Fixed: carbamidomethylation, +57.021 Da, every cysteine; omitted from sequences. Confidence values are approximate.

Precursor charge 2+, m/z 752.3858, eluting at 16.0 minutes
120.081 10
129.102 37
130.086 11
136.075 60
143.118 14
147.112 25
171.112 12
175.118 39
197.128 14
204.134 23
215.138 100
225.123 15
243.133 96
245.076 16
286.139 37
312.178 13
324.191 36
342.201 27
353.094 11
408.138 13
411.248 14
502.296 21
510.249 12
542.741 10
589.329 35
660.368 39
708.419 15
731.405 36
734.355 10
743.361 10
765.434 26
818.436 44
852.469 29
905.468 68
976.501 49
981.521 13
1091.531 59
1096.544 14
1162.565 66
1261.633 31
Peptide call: EIVADASSAASGGGLAK
Confidence in the match: 0.99
Modifications: none
Formula: C62H106N18O25
Monoisotopic mass: 1502.7577 Da
Mass error: -0.4 ppm
Matched intensity: 72%
Neutral mass: 1502.757 Da
Assignments:
m/z 129.102: y1-H2O
m/z 130.086: y1-NH3
m/z 143.118: VA-CO internal
m/z 147.112: y1
m/z 171.112: VA internal
m/z 215.138: a2
m/z 225.123: b2-H2O
m/z 243.133: b2
m/z 286.139: VAD internal
m/z 324.191: b3-H2O
m/z 342.201: b3
m/z 502.296: y6
m/z 510.249: b5-H2O
m/z 589.329: y7
m/z 660.368: y8
m/z 731.405: y9
m/z 818.436: y10
m/z 905.468: y11
m/z 976.501: y12
m/z 1091.531: y13
m/z 1162.565: y14
m/z 1261.633: y15

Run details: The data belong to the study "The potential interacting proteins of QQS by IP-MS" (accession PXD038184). Sample from Arabidopsis thaliana. Experimental condition: material: anthers; time: flower stage 12-15; extract: immunoprecipitate. The protease here was trypsin. Instrument and fragmentation method: LTQ, HCD.